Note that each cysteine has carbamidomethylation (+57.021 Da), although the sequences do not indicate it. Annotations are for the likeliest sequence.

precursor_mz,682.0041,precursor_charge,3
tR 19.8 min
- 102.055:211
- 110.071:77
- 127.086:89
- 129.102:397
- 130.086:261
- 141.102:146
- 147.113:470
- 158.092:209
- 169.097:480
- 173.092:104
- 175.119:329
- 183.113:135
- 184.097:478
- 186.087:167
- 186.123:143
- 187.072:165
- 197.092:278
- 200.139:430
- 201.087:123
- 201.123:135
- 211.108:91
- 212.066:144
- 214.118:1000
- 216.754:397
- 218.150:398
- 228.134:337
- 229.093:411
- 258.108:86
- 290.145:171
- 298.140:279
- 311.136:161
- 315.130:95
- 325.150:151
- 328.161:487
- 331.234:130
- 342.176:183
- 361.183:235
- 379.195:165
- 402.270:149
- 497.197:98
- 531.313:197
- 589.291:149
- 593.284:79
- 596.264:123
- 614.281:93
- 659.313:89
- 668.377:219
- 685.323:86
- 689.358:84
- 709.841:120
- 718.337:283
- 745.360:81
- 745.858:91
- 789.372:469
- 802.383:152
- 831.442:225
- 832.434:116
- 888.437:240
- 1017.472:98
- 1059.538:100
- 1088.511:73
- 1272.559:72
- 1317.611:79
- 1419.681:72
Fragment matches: 147.113 -> y1, 218.150 -> y2, 331.234 -> y3, 402.270 -> y4, 531.313 -> y5, 668.377 -> y6, 831.442 -> y7, 1059.538 -> y8, 659.313 -> y10++, 709.841 -> y11++, 745.360 -> y12++, 802.383 -> y13++, 214.118 -> b2, 328.161 -> b3, 129.102 -> y1-H2O, 130.086 -> y1-NH3, 200.139 -> y2-H2O, 201.123 -> y2-NH3, 197.092 -> b2-NH3, 311.136 -> b3-NH3, 186.123 -> a2, 342.176 -> internal NNL, 102.055 -> imm. E, 110.071 -> imm. H, 745.858 -> y12++ 13C
Possible peptides:
  VNNLNATEEK[Succinyl]YHEALAK 0.90
Elemental formula: C88H138N24O32
Calculated mass: 2042.9909 Da
Mass error: -0.2 ppm
Share of listed intensity explained: 46%
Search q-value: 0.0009
Protein match: Superoxide dismutase [Mn], mitochondrial (Sod2, P09671)
Residues: 59-75
Precursor neutral mass: 2042.990 Da
Specificity: one end was not made by the enzyme
Residues whose order the peaks leave open: V1-N2

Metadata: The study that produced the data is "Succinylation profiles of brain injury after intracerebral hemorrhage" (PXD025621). The sample was taken from Mus musculus. Experimental condition: strain: C57BL/6; material: brain tissue; treatment: sham (saline injection); time: 3 days after surgery; extract: succinyllysine-enriched peptides. Digestion protease: trypsin. The instrument was Q Exactive HF, and the fragmentation method was HCD.